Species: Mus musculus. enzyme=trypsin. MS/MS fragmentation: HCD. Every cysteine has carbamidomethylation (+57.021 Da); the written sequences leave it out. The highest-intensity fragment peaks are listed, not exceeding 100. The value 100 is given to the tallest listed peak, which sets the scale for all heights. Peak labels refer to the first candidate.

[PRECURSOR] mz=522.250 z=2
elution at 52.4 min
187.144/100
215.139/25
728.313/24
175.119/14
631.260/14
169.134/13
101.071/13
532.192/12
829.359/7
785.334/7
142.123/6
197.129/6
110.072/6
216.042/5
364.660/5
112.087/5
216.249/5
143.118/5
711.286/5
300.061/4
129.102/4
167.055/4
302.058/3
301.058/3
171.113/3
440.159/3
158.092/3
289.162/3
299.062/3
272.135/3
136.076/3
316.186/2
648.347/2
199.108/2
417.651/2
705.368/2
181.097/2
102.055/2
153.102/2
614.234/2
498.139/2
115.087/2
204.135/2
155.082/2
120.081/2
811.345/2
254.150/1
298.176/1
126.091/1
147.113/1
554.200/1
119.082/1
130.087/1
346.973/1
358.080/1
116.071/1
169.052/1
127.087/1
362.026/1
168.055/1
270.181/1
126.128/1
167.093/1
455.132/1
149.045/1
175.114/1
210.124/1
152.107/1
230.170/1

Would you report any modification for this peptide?
Yes. To report: phosphorylation on Y6.

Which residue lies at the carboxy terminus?
Arginine, i.e. R.

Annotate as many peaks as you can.
y1 +R = 175.119 | y2 +N = 289.162 | y3 +Y[Phospho] = 532.192 | y4 +V = 631.260 | y5 +P = 728.313 | y5^2 = 364.660 | y6 +T = 829.359 | b2 +TI = 215.139 | b3 +T = 316.186 | y1-NH3 = 158.092 | y2-NH3 = 272.135 | y4-NH3 = 614.234 | y5-NH3 = 711.286 | y6-H2O = 811.345 | b2-H2O = 197.129 | b3-H2O = 298.176 | a2 = 187.144 | int. TP-CO = 171.113 | int. TP-H2O = 181.097 | int. TP = 199.108 | int. Y[Phospho]N = 358.080 | int. PVY[Phospho] = 440.159 | int. PVY[Phospho]N = 554.200 | R-NH3 immonium = 112.087 | Y immonium = 136.076 | Y(ph) immonium = 216.042

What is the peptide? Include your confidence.
TITPVY[Phospho]NR, 99%

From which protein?
Tight junction protein 1 (Tjp1, P39447), residues 1516 to 1523.

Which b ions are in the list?
b2 and b3.

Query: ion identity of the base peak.
The ion at m/z 187.144 is a2, corresponding to the first 2 residues (TI), charge 1+, minus CO.